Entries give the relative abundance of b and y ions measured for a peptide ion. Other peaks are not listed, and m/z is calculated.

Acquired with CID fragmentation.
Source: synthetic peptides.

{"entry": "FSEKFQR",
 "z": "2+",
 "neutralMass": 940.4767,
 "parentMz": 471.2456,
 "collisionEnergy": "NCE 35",
 "peaks": {"175.119": [13.0, "y1"],"235.108": [10.9, "b2"],"289.674": [10.9, "y4^2"],"303.178": [19.6, "y2"],"354.195": [10.9, "y5^2"],"364.150": [4.3, "b3"],"397.711": [100.0, "y6^2"],"450.246": [95.7, "y3"],"492.245": [4.3, "b4"],"578.341": [63.0, "y4"],"639.314": [6.5, "b5"],"707.383": [50.0, "y5"],"767.372": [6.5, "b6"],"794.416": [17.4, "y6"]}}

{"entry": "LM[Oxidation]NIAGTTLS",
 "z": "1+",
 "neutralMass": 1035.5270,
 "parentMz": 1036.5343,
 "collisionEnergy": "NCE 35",
 "peaks": {"375.170": [4.7, "b3"],"478.251": [2.4, "y5"],"488.254": [9.4, "b4"],"549.288": [7.1, "y6"],"559.291": [11.8, "b5"],"616.312": [4.7, "b6"],"662.372": [3.5, "y7"],"717.360": [18.8, "b7"],"776.415": [7.1, "y8"],"818.408": [27.1, "b8"],"931.492": [100.0, "b9"]}}

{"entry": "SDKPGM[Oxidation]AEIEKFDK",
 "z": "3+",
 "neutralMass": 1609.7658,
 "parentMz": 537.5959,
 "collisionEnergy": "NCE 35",
 "peaks": {"203.066": [4.3, "b2"],"262.140": [2.9, "y2"],"269.155": [2.9, "y4^2"],"316.639": [1.4, "b6^2"],"331.161": [4.3, "b3"],"352.158": [2.9, "b7^2"],"390.219": [15.9, "y6^2"],"409.208": [11.6, "y3"],"416.679": [4.3, "b8^2"],"428.214": [2.9, "b4"],"473.221": [4.3, "b9^2"],"485.235": [1.4, "b5"],"490.258": [5.8, "y8^2"],"563.776": [2.9, "y9^2"],"592.287": [8.7, "y10^2"],"601.790": [4.3, "b11^2"],"632.271": [17.4, "b6"],"640.813": [100.0, "y11^2"],"666.346": [21.7, "y5"],"675.324": [7.2, "b12^2"],"703.308": [5.8, "b7"],"704.861": [30.4, "y12^2"],"732.837": [43.5, "b13^2"],"762.374": [5.8, "y13^2"],"779.430": [23.2, "y6"],"832.351": [10.1, "b8"],"908.472": [4.3, "y7"],"945.435": [2.9, "b9"],"979.509": [4.3, "y8"],"1074.477": [2.9, "b10"]}}

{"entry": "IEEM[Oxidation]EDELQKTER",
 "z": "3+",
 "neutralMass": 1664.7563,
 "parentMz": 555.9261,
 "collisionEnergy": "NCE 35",
 "peaks": {"243.134": [10.0, "b2"],"372.177": [1.0, "b3"],"387.727": [4.0, "y6^2"],"405.209": [2.0, "y3"],"452.248": [4.0, "y7^2"],"509.762": [5.0, "y8^2"],"519.212": [2.0, "b4"],"533.304": [2.0, "y4"],"574.283": [8.0, "y9^2"],"648.255": [15.0, "b5"],"712.322": [100.0, "y11^2"],"746.330": [1.0, "b12^2"],"763.281": [2.0, "b6"],"776.843": [35.0, "y12^2"]}}

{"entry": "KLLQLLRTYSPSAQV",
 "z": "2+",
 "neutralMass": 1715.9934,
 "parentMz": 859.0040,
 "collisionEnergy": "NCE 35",
 "peaks": {"317.182": [1.0, "y3"],"355.270": [2.0, "b3"],"404.214": [1.0, "y4"],"483.329": [3.0, "b4"],"483.827": [3.0, "b8^2"],"501.267": [37.0, "y5"],"588.299": [20.0, "y6"],"596.413": [4.0, "b5"],"608.874": [2.0, "b10^2"],"657.401": [4.0, "b11^2"],"681.872": [1.0, "y12^2"],"700.917": [10.0, "b12^2"],"709.497": [8.0, "b6"],"736.435": [25.0, "b13^2"],"738.414": [1.0, "y13^2"],"751.362": [3.0, "y7"],"794.956": [8.0, "y14^2"],"800.464": [100.0, "b14^2"],"865.598": [8.0, "b7"],"966.646": [6.0, "b8"],"1008.511": [16.0, "y9"],"1121.595": [10.0, "y10"],"1129.709": [35.0, "b9"],"1216.741": [54.0, "b10"],"1234.679": [8.0, "y11"],"1362.738": [4.0, "y12"],"1400.826": [2.0, "b12"],"1471.863": [10.0, "b13"],"1475.822": [5.0, "y13"],"1588.906": [2.0, "y14"]}}

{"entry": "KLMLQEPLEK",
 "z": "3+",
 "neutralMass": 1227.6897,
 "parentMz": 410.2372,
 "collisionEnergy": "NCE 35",
 "peaks": {"147.113": [11.2, "y1"],"195.123": [1.1, "y3^2"],"242.186": [9.0, "b2"],"243.659": [42.7, "b4^2"],"276.155": [5.6, "y2"],"307.688": [55.1, "b5^2"],"372.210": [67.4, "b6^2"],"373.227": [29.2, "b3"],"389.239": [15.7, "y3"],"420.736": [3.4, "b7^2"],"428.742": [6.7, "y7^2"],"477.278": [3.4, "b8^2"],"486.292": [100.0, "y4"],"494.263": [16.9, "y8^2"],"541.799": [9.0, "b9^2"],"550.805": [4.5, "y9^2"],"614.369": [11.2, "b5"],"615.335": [47.2, "y5"],"743.412": [14.6, "b6"]}}

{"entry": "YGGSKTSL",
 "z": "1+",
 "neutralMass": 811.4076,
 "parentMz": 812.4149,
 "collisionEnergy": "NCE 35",
 "peaks": {"278.114": [2.0, "b3"],"320.182": [4.0, "y3"],"365.146": [26.0, "b4"],"448.277": [16.0, "y4"],"493.241": [71.0, "b5"],"535.309": [10.0, "y5"],"592.330": [22.0, "y6"],"594.288": [100.0, "b6"],"649.352": [8.0, "y7"],"681.320": [73.0, "b7"]}}

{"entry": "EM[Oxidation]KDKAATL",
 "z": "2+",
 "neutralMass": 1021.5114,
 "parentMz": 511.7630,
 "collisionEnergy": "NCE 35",
 "peaks": {"233.150": [1.0, "y2"],"446.216": [3.0, "b8^2"],"447.242": [3.0, "y8^2"],"503.319": [100.0, "y5"],"746.441": [1.0, "y7"]}}

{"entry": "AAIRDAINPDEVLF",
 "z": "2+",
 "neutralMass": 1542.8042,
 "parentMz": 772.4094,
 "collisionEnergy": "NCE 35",
 "peaks": {"279.170": [5.0, "y2"],"527.294": [1.0, "b5"],"583.794": [25.0, "b11^2"],"598.331": [5.0, "b6"],"633.328": [100.0, "b12^2"],"689.870": [59.0, "b13^2"],"701.372": [2.0, "y12^2"],"711.415": [18.0, "b7"],"719.361": [28.0, "y6"],"825.458": [39.0, "b8"],"833.404": [12.0, "y7"],"1037.537": [2.0, "b10"],"1166.580": [8.0, "b11"],"1265.648": [22.0, "b12"]}}

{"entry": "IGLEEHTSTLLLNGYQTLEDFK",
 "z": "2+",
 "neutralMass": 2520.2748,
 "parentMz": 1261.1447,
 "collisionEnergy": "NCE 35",
 "peaks": {"409.208": [6.0, "y3"],"538.251": [14.0, "y4"],"542.282": [1.0, "b5"],"651.335": [18.0, "y5"],"679.341": [21.0, "b6"],"752.383": [26.0, "y6"],"780.389": [25.0, "b7"],"821.428": [3.0, "b15^2"],"867.421": [11.0, "b8"],"880.441": [13.0, "y7"],"885.457": [3.0, "b16^2"],"935.981": [2.0, "b17^2"],"968.468": [21.0, "b9"],"990.507": [17.0, "y17^2"],"992.523": [4.0, "b18^2"],"1043.504": [13.0, "y8"],"1055.029": [8.0, "y18^2"],"1057.044": [2.0, "b19^2"],"1081.552": [50.0, "b10"],"1100.526": [62.0, "y9"],"1114.558": [21.0, "b20^2"],"1119.550": [7.0, "y19^2"],"1176.092": [4.0, "y20^2"],"1188.092": [3.0, "b21^2"],"1194.636": [89.0, "b11"],"1204.603": [8.0, "y21^2"],"1214.569": [100.0, "y10"],"1307.721": [68.0, "b12"],"1327.653": [87.0, "y11"],"1421.763": [37.0, "b13"],"1440.737": [73.0, "y12"],"1478.785": [9.0, "b14"],"1553.821": [33.0, "y13"],"1641.848": [22.0, "b15"],"1654.869": [23.0, "y14"],"1741.901": [44.0, "y15"],"1769.907": [18.0, "b16"],"1842.948": [30.0, "y16"],"1870.954": [5.0, "b17"],"1980.007": [7.0, "y17"],"1984.039": [13.0, "b18"]}}

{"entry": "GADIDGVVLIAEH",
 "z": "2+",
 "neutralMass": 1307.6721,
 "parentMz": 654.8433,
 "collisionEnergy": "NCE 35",
 "peaks": {"244.093": [8.4, "b3"],"285.119": [7.2, "y2"],"341.200": [2.4, "y6^2"],"356.156": [59.0, "y3"],"357.177": [25.3, "b4"],"469.241": [68.7, "y4"],"472.204": [25.3, "b5"],"476.759": [2.4, "y9^2"],"529.225": [6.0, "b6"],"533.301": [6.0, "y10^2"],"582.325": [78.3, "y5"],"590.814": [4.8, "y11^2"],"626.333": [32.5, "y12^2"],"628.294": [62.6, "b7"],"681.393": [100.0, "y6"],"727.362": [51.8, "b8"],"780.461": [15.7, "y7"],"837.483": [63.9, "y8"],"840.446": [63.9, "b9"],"952.510": [81.9, "y9"],"953.530": [97.6, "b10"],"1024.567": [13.3, "b11"],"1065.594": [9.6, "y10"],"1153.610": [16.9, "b12"],"1180.621": [3.6, "y11"]}}

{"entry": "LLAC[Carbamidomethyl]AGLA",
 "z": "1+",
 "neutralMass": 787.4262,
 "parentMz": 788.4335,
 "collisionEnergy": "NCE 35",
 "peaks": {"458.243": [4.0, "b4"],"491.228": [7.0, "y5"],"529.280": [10.0, "b5"],"562.265": [9.0, "y6"],"586.302": [27.0, "b6"],"699.386": [100.0, "b7"]}}

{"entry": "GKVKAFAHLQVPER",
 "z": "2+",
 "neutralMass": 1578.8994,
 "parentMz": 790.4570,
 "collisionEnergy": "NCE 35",
 "peaks": {"285.192": [7.0, "b3"],"304.162": [1.0, "y2"],"401.214": [46.0, "y3"],"413.287": [11.0, "b4"],"439.746": [4.0, "y7^2"],"475.264": [4.0, "y8^2"],"484.324": [8.0, "b5"],"500.283": [24.0, "y4"],"540.819": [1.0, "b10^2"],"548.799": [3.0, "y9^2"],"584.317": [9.0, "y10^2"],"590.353": [2.0, "b11^2"],"628.341": [36.0, "y5"],"631.393": [14.0, "b6"],"638.880": [3.0, "b12^2"],"648.365": [47.0, "y11^2"],"697.899": [57.0, "y12^2"],"702.430": [34.0, "b7"],"703.401": [10.0, "b13^2"],"741.425": [45.0, "y6"],"761.946": [6.0, "y13^2"],"839.489": [29.0, "b8"],"878.484": [89.0, "y7"],"949.521": [74.0, "y8"],"952.573": [34.0, "b9"],"1080.631": [26.0, "b10"],"1096.590": [100.0, "y9"],"1167.627": [93.0, "y10"],"1179.700": [68.0, "b11"],"1295.722": [18.0, "y11"],"1394.790": [3.0, "y12"],"1405.795": [12.0, "b13"]}}